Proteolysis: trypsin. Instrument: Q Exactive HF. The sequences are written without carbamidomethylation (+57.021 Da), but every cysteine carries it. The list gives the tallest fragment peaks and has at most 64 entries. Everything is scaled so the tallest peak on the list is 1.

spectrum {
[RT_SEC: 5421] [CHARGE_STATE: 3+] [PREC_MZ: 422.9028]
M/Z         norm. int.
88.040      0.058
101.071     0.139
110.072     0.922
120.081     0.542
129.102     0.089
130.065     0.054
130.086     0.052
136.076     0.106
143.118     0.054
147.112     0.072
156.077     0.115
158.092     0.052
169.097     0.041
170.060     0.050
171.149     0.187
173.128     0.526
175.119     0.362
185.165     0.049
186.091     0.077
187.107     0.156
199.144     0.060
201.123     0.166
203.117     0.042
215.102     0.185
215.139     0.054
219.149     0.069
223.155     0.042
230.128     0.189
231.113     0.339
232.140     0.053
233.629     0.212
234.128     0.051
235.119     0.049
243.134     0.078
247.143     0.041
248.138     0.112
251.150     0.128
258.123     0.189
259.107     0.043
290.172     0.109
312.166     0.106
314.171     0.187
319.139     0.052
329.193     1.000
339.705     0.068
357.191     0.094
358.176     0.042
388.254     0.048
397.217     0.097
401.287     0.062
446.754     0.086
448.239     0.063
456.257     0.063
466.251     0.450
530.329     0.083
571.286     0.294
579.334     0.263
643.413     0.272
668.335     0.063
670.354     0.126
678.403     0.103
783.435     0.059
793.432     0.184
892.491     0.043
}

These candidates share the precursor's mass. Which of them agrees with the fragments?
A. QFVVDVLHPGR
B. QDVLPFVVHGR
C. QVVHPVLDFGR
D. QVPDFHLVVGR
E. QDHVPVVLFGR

A, namely QFVVDVLHPGR. Tally of matched b and y ions: 13 for A, 2 for B, 2 for C, 2 for D and 2 for E.

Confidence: near certain, 99%
Fragment annotation: 88.040 imm(D), 101.071 a1, 110.072 imm(H), 120.081 imm(F), 158.092 y1-17, 171.149 int(VV-28), 175.119 y1, 187.107 int(VD-28), 199.144 int(VV), 215.102 int(VD), 219.149 int(FV-28), 223.155 int(LH-28), 232.140 y2, 233.629 y4(2+), 235.119 int(HP), 247.143 int(FV), 248.138 a2, 251.150 int(LH), 258.123 b2-18, 259.107 b2-17, 290.172 y5(2+), 312.166 y3-17, 314.171 int(VVD), 329.193 y3, 339.705 y6(2+), 357.191 b3-18, 358.176 b3-17, 397.217 y7(2+), 446.754 y8(2+), 448.239 y4-18, 456.257 b4-18, 466.251 y4, 571.286 b5-18, 579.334 y5, 670.354 b6-18, 678.403 y6, 783.435 b7-18, 793.432 y7, 892.491 y8